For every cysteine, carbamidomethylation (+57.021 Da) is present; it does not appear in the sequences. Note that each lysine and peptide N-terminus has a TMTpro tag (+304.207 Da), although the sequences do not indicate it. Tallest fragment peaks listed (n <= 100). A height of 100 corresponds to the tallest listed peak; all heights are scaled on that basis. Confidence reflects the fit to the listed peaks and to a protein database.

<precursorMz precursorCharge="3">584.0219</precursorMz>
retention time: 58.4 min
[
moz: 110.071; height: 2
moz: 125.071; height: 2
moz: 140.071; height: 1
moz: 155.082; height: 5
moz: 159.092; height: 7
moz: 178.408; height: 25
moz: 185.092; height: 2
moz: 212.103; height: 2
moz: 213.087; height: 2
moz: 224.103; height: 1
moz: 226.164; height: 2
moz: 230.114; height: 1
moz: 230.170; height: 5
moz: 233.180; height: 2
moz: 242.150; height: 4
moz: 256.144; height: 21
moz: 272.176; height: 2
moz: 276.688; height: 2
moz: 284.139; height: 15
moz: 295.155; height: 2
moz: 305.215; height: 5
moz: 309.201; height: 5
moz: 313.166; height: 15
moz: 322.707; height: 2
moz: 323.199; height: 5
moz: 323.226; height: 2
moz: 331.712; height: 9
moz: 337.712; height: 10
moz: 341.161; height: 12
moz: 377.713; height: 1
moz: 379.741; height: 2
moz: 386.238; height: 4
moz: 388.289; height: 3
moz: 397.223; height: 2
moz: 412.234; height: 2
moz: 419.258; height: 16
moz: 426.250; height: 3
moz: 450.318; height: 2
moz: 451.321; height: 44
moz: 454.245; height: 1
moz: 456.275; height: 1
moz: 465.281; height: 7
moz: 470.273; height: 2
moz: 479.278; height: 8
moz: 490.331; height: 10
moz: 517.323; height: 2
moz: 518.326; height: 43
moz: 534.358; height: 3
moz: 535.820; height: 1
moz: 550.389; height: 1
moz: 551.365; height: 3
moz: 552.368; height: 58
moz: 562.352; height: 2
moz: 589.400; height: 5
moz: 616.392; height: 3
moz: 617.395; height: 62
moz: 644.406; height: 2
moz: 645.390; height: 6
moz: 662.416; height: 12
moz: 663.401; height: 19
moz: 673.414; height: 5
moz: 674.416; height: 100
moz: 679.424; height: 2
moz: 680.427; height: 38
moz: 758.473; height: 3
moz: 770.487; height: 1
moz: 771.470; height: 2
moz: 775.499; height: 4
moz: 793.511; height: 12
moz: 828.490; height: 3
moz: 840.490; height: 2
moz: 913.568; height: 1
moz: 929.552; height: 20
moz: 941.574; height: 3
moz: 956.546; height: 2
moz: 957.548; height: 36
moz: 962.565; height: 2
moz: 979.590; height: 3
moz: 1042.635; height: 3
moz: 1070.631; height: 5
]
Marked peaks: {"451.321": "y1 +K", "226.164": "y1²⁺", "552.368": "y2 +T", "276.688": "y2²⁺", "680.427": "y3 +Q", "793.511": "y4 +I", "979.590": "y5 +W", "419.258": "b1 +N", "518.326": "b2 +V", "617.395": "b3 +V", "674.416": "b4 +G", "771.470": "b5 +P", "957.548": "b6 +W", "1070.631": "b7 +I", "534.358": "y2-H2O", "662.416": "y3-H2O", "663.401": "y3-NH3", "331.712": "y3-H2O²⁺", "775.499": "y4-H2O", "962.565": "y5-NH3", "490.331": "a2", "589.400": "a3", "929.552": "a6", "1042.635": "a7", "155.082": "int GP", "212.103": "int QT-H2O", "230.114": "int QT", "242.150": "int IQ", "256.144": "int PW-CO", "284.139": "int PW", "341.161": "int GPW", "397.223": "int PWI", "454.245": "int GPWI", "159.092": "imm W", "305.215": "tag ion"}
Proposed peptides: {"NVVGPWIQTK": "firm, 99%"}
Molecular formula: C69[13C]14H134N16[15N]4O20; Calculated mass: 1749.0434 Da; Bond coverage: 9 of 9; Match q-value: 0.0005; Source protein: Alpha-actinin-4 (ACTN4, O43707); Taxon: Homo sapiens; Measured neutral mass: 1749.044 Da; Residues whose order the peaks leave open: none

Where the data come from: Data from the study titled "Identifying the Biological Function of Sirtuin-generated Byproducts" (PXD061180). organism=Homo sapiens. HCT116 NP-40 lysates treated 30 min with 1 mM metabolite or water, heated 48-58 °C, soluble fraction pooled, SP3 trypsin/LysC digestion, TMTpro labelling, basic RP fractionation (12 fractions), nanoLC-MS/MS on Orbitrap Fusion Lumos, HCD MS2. Conditions of this sample: strain: HCT116; material: cell lysate; extract: soluble fraction after 48-58 °C heat gradient; multiplexed treatments: water control, O-acetyl-ADP-ribose, ADP-ribose, nicotinamide, NAD, AMP (1 mM each). Digestion was done with trypsin. How were the spectra acquired? On Orbitrap Fusion Lumos, using HCD.